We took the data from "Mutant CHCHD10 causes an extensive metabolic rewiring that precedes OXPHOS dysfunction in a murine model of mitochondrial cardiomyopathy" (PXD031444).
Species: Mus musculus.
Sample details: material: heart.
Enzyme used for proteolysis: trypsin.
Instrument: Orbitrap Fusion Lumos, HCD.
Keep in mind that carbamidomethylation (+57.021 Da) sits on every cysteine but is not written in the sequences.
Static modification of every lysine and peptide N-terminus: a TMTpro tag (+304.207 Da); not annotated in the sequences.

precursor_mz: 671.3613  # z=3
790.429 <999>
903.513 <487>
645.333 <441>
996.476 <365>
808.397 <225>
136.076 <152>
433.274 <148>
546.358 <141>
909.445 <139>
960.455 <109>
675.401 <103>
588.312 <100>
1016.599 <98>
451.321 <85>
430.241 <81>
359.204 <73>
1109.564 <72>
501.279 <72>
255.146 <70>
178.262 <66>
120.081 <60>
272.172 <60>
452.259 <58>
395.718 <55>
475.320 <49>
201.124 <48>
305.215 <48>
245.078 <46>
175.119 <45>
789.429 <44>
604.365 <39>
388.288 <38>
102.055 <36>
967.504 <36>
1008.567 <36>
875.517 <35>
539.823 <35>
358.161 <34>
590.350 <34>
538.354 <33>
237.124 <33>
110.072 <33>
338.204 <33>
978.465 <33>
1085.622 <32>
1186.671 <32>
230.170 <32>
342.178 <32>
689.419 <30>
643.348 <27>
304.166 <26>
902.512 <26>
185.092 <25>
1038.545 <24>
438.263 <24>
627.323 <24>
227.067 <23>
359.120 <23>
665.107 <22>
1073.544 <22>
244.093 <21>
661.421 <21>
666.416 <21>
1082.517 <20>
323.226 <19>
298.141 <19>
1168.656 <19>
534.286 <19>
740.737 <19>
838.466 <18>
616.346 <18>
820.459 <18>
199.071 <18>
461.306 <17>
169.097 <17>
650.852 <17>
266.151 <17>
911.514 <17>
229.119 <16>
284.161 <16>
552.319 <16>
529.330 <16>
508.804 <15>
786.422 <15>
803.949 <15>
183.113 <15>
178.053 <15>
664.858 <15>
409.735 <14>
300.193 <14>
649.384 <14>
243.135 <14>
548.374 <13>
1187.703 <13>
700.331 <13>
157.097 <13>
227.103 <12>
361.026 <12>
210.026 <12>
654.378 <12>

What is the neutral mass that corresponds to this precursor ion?
That works out to 2011.062 Da: (m/z − 1.00728) × 3.

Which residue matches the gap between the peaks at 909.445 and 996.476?
Spacing 87.031 -> serine (S), residue mass 87.032.

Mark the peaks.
{"175.12": "y1 +R", "272.17": "y2 +P", "359.20": "y3 +S", "430.24": "y4 +A", "501.28": "y5 +A", "588.31": "y6 +S", "645.33": "y7 +G", "808.40": "y8 +Y", "909.45": "y9 +T", "996.48": "y10 +S", "1109.56": "y11 +I", "433.27": "b1 +Q", "546.36": "b2 +L", "675.40": "b3 +E", "790.43": "b4 +D", "903.51": "b5 +I", "1016.60": "b6 +I", "255.15": "y2-17", "342.18": "y3-17", "627.32": "y7-18", "978.47": "y10-18", "529.33": "b2-17", "1085.62": "b7-18", "1186.67": "b8-18", "875.52": "a5", "157.10": "internal-SP-28", "183.11": "internal-IS-18", "185.09": "internal-SP", "201.12": "internal-IS", "227.07": "internal-ED-18", "229.12": "internal-DI", "243.14": "internal-LE", "245.08": "internal-ED", "358.16": "internal-LED", "102.06": "imm. E", "136.08": "imm. Y", "305.22": "cleaved tag"}

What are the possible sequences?
- QLEDIISTYGSAASPR | 0.99

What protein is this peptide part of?
Beta-taxilin (Txlnb, Q8VBT1), residues 65 to 80 (other genes whose proteins hold it: 1).

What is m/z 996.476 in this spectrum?
Peak at m/z 996.476, assigned y10: the last 10 residues (STYGSAASPR), charge 1+.